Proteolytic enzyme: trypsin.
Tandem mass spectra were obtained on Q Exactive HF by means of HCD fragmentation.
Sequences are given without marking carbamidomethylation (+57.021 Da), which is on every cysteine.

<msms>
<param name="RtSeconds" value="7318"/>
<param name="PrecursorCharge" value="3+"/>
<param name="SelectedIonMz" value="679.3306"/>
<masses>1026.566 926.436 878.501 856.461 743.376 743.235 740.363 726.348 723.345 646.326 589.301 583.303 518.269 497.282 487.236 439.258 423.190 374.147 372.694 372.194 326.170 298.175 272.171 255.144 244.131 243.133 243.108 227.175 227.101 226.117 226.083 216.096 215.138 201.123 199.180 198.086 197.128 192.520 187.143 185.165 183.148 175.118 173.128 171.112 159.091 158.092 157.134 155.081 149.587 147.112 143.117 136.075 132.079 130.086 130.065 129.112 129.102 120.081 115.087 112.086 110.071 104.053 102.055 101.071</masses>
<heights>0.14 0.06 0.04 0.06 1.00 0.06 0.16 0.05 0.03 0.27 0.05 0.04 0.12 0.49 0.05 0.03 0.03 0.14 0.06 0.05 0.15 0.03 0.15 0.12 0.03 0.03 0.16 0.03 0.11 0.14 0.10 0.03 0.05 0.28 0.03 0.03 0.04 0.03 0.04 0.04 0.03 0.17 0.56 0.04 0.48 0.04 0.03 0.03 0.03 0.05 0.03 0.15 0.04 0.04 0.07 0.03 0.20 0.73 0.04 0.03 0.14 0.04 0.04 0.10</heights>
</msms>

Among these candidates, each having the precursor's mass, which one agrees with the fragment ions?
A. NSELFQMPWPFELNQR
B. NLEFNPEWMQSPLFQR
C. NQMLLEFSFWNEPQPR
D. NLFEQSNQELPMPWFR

Option C, NQMLLEFSFWNEPQPR. The matched b and y ions number 2 for A, 1 for B, 8 for C and 1 for D.

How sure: high, 99%
What each peak is: 120.08: imm(F); 497.28: y4; 159.09: imm(W); 175.12: y1; 740.36: y6; 243.11: b2; 272.17: y2; 374.15: b3; 255.14: y2-17; 226.08: b2-17; 101.07: imm(Q); 926.44: y7; 487.24: b4; 104.05: imm(M); 102.06: imm(E); 158.09: y1-17; 112.09: imm(R-17); 129.11: imm(R); 723.35: y6-17